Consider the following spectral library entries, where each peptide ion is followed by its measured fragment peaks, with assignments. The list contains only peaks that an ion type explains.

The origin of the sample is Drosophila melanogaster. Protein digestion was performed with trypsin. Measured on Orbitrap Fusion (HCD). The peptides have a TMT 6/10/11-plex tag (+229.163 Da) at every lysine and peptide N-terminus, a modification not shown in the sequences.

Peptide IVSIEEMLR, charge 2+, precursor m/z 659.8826
- 158.092/107 y(1)-NH3+
- 175.119/645 y(1)+
- 230.170/1000 tag ion
- 259.092/79 internal EE
- 271.176/183 y(2)-NH3+
- 288.202/77 y(2)+
- 315.258/435 a(1)+
- 343.253/560 b(1)+
- 402.216/90 y(3)-NH3+
- 419.242/332 y(3)+
- 442.322/296 b(2)+
- 511.343/65 b(3)-H2O+
- 529.353/334 b(3)+
- 548.285/323 y(4)+
- 614.442/66 a(4)+
- 624.426/84 b(4)-H2O+
- 642.437/306 b(4)+
- 650.877/92 p-H2O++
- 677.327/91 y(5)+
- 771.480/547 b(5)+
- 790.411/89 y(6)+
- 872.528/101 a(6)+
- 877.443/386 y(7)+
- 900.522/907 b(6)+
- 976.511/785 y(8)+
- 1031.562/350 b(7)+
Confidence in the match: high

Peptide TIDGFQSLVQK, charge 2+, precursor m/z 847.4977
- 230.170/1000 tag ion
- 303.222/182 a(1)+
- 331.217/482 b(1)+
- 376.275/406 y(1)+
- 416.306/95 a(2)+
- 444.301/155 b(2)+
- 487.307/84 y(2)-NH3+
- 504.333/436 y(2)+
- 559.328/775 b(3)+
- 603.401/269 y(3)+
- 616.349/181 b(4)+
- 716.485/129 y(4)+
- 735.422/170 a(5)+
- 763.417/206 b(5)+
- 803.517/230 y(5)+
- 838.491/79 p-H2O++
- 838.991/103 p-NH3++
- 863.481/64 a(6)+
- 891.476/245 b(6)+
- 931.577/99 y(6)+
- 950.512/54 a(7)+
- 960.497/122 b(7)-H2O+
- 978.506/272 b(7)+
- 1063.596/64 a(8)+
- 1073.580/111 b(8)-H2O+
- 1078.644/49 y(7)+
- 1091.590/219 b(8)+
- 1135.664/332 y(8)+
- 1190.659/185 b(9)+
- 1250.691/105 y(9)+
- 1318.719/74 b(10)+
- 1363.775/68 y(10)+
Confidence in the match: high

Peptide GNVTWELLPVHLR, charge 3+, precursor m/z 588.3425
- 159.091/424 imm(W)
- 175.119/149 y(1)+
- 230.170/158 tag ion
- 251.149/59 internal HL
- 288.202/37 y(2)+
- 311.194/90 y(5)++
- 316.128/69 internal WE
- 334.186/102 internal PVH
- 401.233/194 b(2)+
- 408.234/102 y(3)-NH3+
- 425.261/145 y(3)+
- 447.270/40 internal LPVH
- 472.307/129 a(3)+
- 500.302/286 b(3)+
- 524.328/92 y(4)+
- 573.355/52 a(4)+
- 583.339/215 b(4)-H2O+
- 601.349/551 b(4)+
- 604.355/99 y(5)-NH3+
- 621.381/1000 y(5)+
- 734.465/195 y(6)+
- 759.432/58 a(5)+
- 787.426/177 b(5)+
- 847.549/177 y(7)+
- 888.476/80 a(6)+
- 916.470/539 b(6)+
- 976.590/79 y(8)+
- 1029.553/108 b(7)+
Confidence in the match: high

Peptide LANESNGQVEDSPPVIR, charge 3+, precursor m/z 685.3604
- 172.071/100 internal NG
- 175.119/274 y(1)+
- 186.087/111 internal AN
- 230.170/461 tag ion
- 259.103/101 internal SNG
- 288.202/81 y(2)+
- 291.191/81 y(5)++
- 294.180/90 internal PPV
- 315.258/90 a(1)+
- 343.253/284 b(1)+
- 414.290/341 b(2)+
- 484.323/237 y(4)+
- 528.333/529 b(3)+
- 564.349/139 y(5)-NH3+
- 581.375/614 y(5)+
- 629.380/183 a(4)+
- 657.375/716 b(4)+
- 668.408/1000 y(6)+
- 726.397/145 b(5)-H2O+
- 744.407/356 b(5)+
- 783.434/424 y(7)+
- 858.450/207 b(6)+
- 894.467/129 y(8)-H2O+
- 912.477/596 y(8)+
- 915.471/219 b(7)+
- 1011.544/308 y(9)+
- 1015.535/97 a(8)+
- 1026.502/116 b(8)-NH3+
- 1043.529/236 b(8)+
Confidence in the match: high

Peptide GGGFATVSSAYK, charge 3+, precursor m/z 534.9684
- 120.081/94 imm(F)
- 136.076/132 imm(Y)
- 230.170/527 tag ion
- 376.275/746 y(1)+
- 401.234/210 b(3)+
- 520.307/228 a(4)+
- 539.338/918 y(2)+
- 548.302/844 b(4)+
- 591.344/157 a(5)+
- 610.375/337 y(3)+
- 619.339/905 b(5)+
- 692.392/187 a(6)+
- 697.407/262 y(4)+
- 702.376/1000 b(6)-H2O+
- 720.387/938 b(6)+
- 784.439/378 y(5)+
- 819.455/84 b(7)+
- 888.477/52 b(8)-H2O+
Confidence in the match: high

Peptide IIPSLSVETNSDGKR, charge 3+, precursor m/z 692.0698
- 175.119/175 y(1)+
- 185.092/76 internal PS
- 230.170/940 tag ion
- 295.202/688 y(3)++
- 315.258/379 a(1)+
- 343.253/857 b(1)+
- 428.342/112 a(2)+
- 456.337/751 b(2)+
- 503.776/203 y(7)++
- 572.371/91 y(3)-NH3+
- 589.397/332 y(3)+
- 640.422/193 b(4)+
- 661.348/84 y(10)++
- 686.064/96 p-H2O+++
- 753.506/127 b(5)+
- 761.405/97 y(12)++
- 800.927/94 y(13)-H2O++
- 809.932/1000 y(13)++
- 822.528/120 b(6)-H2O+
- 840.538/195 b(6)+
- 866.474/243 y(14)++
- 1006.546/147 y(7)+
- 1068.647/75 b(8)+
- 1135.588/128 y(8)+
- 1321.687/105 y(10)+
- 1618.856/122 y(13)+
Confidence in the match: high